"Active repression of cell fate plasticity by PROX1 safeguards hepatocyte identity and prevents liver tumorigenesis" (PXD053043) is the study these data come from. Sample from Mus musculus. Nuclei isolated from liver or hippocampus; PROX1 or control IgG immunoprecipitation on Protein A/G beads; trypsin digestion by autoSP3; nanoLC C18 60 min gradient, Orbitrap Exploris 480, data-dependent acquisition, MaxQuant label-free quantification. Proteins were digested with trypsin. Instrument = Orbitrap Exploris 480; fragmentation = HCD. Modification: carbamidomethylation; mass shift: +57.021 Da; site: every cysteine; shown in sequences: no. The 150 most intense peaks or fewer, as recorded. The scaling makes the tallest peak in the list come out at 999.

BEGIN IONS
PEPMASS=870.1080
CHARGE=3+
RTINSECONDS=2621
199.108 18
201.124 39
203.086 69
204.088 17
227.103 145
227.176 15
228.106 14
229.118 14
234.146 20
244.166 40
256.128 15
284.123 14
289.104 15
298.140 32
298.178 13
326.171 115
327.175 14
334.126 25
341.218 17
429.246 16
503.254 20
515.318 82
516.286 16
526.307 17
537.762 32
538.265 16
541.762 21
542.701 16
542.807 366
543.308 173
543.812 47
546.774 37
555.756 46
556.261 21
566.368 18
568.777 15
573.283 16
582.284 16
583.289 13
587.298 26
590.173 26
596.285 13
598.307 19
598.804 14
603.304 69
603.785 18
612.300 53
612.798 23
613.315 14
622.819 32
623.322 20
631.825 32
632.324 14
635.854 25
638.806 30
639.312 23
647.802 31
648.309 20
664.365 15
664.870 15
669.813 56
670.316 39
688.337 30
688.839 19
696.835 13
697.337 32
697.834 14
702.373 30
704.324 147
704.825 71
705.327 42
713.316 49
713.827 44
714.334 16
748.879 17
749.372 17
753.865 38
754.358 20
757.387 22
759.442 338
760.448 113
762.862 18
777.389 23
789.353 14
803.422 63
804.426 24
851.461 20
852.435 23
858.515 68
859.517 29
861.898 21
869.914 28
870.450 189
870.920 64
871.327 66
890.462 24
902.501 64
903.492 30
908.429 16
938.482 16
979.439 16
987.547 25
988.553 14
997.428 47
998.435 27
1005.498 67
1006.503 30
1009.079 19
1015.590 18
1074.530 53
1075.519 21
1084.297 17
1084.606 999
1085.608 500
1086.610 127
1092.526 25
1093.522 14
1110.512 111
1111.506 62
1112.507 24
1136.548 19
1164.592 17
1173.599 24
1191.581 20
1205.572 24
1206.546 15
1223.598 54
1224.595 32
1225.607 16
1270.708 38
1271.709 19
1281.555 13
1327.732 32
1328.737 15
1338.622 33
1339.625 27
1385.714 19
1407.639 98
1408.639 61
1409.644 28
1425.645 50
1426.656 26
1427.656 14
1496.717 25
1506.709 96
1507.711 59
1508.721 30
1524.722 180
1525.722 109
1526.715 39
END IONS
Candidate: AMMPGEHGSVLIDSVPEVPFPLASK (very high, 99%)
Theoretical neutral mass: 2607.3077 Da | Precursor mass error: -2.1 ppm | Bond coverage: 13 of 24 | Protein's organism: Mus musculus | Precursor neutral mass: 2607.302 Da
Assignments:
| m/z | ion |
|---|---|
| 234.146 | y2 +SK |
| 515.318 | y5 +PLA |
| 759.442 | y7 +PF |
| 858.515 | y8 +V |
| 987.547 | y9 +E |
| 1084.606 | y10 +P |
| 542.807 | y10++ |
| 1270.708 | y12 +SV |
| 635.854 | y12++ |
| 1385.714 | y13 +D |
| 203.086 | b2 +AM |
| 334.126 | b3 +M |
| 997.428 | b10 |
| 1110.512 | b11 +L |
| 555.756 | b11++ |
| 1223.598 | b12 +I |
| 612.300 | b12++ |
| 1338.622 | b13 +D |
| 669.813 | b13++ |
| 1425.645 | b14 +S |
| 1524.722 | b15 +V |
| 762.862 | b15++ |
| 201.124 | y4-NH3++ |
| 1205.572 | b12-H2O |
| 603.304 | b12-H2O++ |
| 1407.639 | b14-H2O |
| 704.324 | b14-H2O++ |
| 1506.709 | b15-H2O |
| 753.865 | b15-H2O++ |
| 1496.717 | a15 |
| 199.108 | int. PE-CO |
| 227.103 | int. PE |
| 227.176 | int. LI |
| 229.118 | int. ID |
| 284.123 | int. PGE |
| 326.171 | int. VPE |
| 526.307 | int. PFPLA |
| 204.088 | b2 13C |
| 228.106 | int. PE 13C |
| 327.175 | int. VPE 13C |
| 543.308 | y10++ 13C |
| 543.812 | y10++ 13C2 |
| 556.261 | b11++ 13C |
| 612.798 | b12++ 13C |
| 670.316 | b13++ 13C |
| 704.825 | b14-H2O++ 13C |
| 705.327 | b14-H2O++ 13C2 |
| 760.448 | y7 13C |
| 859.517 | y8 13C |
| 988.553 | y9 13C |
| 998.435 | b10 13C |
| 1085.608 | y10 13C |
| 1086.610 | y10 13C2 |
| 1111.506 | b11 13C |
| 1112.507 | b11 13C2 |
| 1224.595 | b12 13C |
| 1225.607 | b12 13C2 |
| 1271.709 | y12 13C |
| 1339.625 | b13 13C |
| 1408.639 | b14-H2O 13C |
| 1409.644 | b14-H2O 13C2 |
| 1426.656 | b14 13C |
| 1427.656 | b14 13C2 |
| 1507.711 | b15-H2O 13C |
| 1508.721 | b15-H2O 13C2 |
| 1525.722 | b15 13C |
| 1526.715 | b15 13C2 |